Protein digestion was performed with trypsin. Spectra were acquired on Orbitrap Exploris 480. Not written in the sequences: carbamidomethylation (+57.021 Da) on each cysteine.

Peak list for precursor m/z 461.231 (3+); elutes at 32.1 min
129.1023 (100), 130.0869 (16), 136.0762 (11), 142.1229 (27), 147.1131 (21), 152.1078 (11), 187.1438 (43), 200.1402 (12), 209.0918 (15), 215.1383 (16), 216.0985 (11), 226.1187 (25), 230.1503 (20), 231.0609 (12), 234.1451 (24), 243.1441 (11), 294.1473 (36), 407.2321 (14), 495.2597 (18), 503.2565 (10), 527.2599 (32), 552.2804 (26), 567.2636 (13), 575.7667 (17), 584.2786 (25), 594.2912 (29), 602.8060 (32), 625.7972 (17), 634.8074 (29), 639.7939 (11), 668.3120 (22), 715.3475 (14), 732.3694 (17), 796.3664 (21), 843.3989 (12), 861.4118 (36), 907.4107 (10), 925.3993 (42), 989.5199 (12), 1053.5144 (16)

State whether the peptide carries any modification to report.
Yes. Reportable: oxidation on M10.

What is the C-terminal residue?
Lysine (K).

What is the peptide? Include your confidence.
LTNKEQTCIM[+15.9949]K
Confidence: 0.99

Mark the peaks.
- y1-H2O, 129.1023
- y1-NH3, 130.0869
- y1, 147.1131
- a2, 187.1438
- b2, 215.1383
- int(TN), 216.0985
- y2-CH4SO, 230.1503
- int(NK), 243.1441
- y2, 294.1473
- y3, 407.2321
- y8-CH4SO(2+), 495.2597
- y8(2+), 527.2599
- y9-CH4SO(2+), 552.2804
- y4, 567.2636
- y9-NH3(2+), 575.7667
- y9(2+), 584.2786
- y10-CH4SO(2+), 602.8060
- y10-H2O(2+), 625.7972
- y10(2+), 634.8074
- y5, 668.3120
- y6-CH4SO, 732.3694
- y6, 796.3664
- y7-CH4SO, 861.4118
- y7-H2O, 907.4107
- y7, 925.3993
- y8, 1053.5144

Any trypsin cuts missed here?
The enzyme failed to cut after K4, giving a count of 1.

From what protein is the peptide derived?
Mitochondrial import inner membrane translocase subunit TIM9 (TIM9, O74700), residues 48 to 58.

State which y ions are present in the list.
y1, y2, y3, y4, y5, y6, y7, y8, y9 and y10.

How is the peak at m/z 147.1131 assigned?
The signal at m/z 147.1131 is annotated y1: the last residue (K), charge 1+.